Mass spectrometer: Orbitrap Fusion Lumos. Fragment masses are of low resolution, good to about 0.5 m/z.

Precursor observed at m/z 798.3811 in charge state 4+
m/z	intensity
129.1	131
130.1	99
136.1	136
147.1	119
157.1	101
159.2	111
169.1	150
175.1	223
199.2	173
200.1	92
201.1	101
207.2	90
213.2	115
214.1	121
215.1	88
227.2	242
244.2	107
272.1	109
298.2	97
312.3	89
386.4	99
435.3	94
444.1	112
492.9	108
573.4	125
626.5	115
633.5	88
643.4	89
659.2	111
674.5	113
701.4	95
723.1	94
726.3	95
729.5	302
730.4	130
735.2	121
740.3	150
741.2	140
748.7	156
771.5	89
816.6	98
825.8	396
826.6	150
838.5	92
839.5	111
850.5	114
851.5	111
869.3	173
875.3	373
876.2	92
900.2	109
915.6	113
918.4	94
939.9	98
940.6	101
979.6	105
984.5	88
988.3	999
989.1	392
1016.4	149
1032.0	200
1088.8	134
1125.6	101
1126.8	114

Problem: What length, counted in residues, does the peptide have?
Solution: Length: 29 residues.

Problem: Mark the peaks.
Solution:
ion	m/z
y1	175.1
y5	573.4
y7	729.5
y9	915.6
y11	1125.6
y14++	748.7
y16++	825.8
y17++	875.3
y19++	988.3
b6	740.3
b7	869.3
b7++	435.3
b8	1016.4
b13++	771.5
b7-H3PO4++	386.4
b8-H3PO4	918.4
b15-H2O++	839.5
b18-H3PO4++	984.5
a1	129.1
b2 or y2-H2O	214.1
y7 isotope	730.4

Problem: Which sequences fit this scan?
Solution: RGS[Phospho]MNNEM[Oxidation]LSPEVGPVRDPLADGVEVLGR
Match probability: 99%
Other candidates: none close

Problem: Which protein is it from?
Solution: Membrane-associated phosphatidylinositol transfer protein 1 (Pitpnm1, O35954), residues 591 to 619.

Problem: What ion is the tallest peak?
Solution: m/z 988.3 = y19++; the last 19 residues (PEVGPVRDPLADGVEVLGR), charge 2+.

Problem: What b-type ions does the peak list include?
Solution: b6, b7, b8 and b13.

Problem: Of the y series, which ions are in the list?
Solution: y1, y5, y7, y9, y11, y14, y16, y17 and y19.